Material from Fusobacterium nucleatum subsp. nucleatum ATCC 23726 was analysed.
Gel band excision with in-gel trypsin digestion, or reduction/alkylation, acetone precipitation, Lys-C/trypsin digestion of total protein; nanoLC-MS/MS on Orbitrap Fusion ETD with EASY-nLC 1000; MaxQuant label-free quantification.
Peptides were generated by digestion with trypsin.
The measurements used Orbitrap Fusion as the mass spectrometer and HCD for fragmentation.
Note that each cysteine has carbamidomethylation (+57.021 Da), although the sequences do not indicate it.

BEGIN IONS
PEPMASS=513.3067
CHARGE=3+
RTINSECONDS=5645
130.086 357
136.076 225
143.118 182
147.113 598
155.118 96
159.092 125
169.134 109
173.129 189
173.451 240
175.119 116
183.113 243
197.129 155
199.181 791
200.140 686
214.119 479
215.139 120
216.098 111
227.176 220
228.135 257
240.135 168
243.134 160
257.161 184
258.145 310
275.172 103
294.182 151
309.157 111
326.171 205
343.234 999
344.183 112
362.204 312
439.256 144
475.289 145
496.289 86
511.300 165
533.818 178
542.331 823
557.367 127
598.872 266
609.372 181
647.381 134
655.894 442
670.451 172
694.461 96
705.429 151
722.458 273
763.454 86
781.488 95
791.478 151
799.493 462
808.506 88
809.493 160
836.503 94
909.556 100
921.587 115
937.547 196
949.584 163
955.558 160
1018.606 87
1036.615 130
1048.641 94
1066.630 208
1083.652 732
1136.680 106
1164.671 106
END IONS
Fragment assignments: 147.11: y(1) +K | 275.17: y(2) +Q | 362.20: y(3) +S | 475.29: y(4) +L | 1083.65: y(9) | 542.33: y(9)^2 | 598.87: y(10)^2 +L | 655.89: y(11)^2 +N | 705.43: y(12)^2 +V | 228.14: b(3) +GAV | 130.09: y(1)-NH3 | 257.16: y(2)-H2O | 258.15: y(2)-NH3 | 1066.63: y(9)-NH3 | 533.82: y(9)-NH3^2 | 200.14: a(3) | 496.29: internal PLRE | 609.37: internal PLREI | 722.46: internal PLREIL
Rank 1: GAVNLPLREILSQK - near certain, 99%
Chemical formula: C68H120N20O20; Theoretical neutral mass: 1536.8988 Da; Matched intensity: 42%; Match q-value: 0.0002; Organism: Fusobacterium nucleatum; Observed mass: 1536.898 Da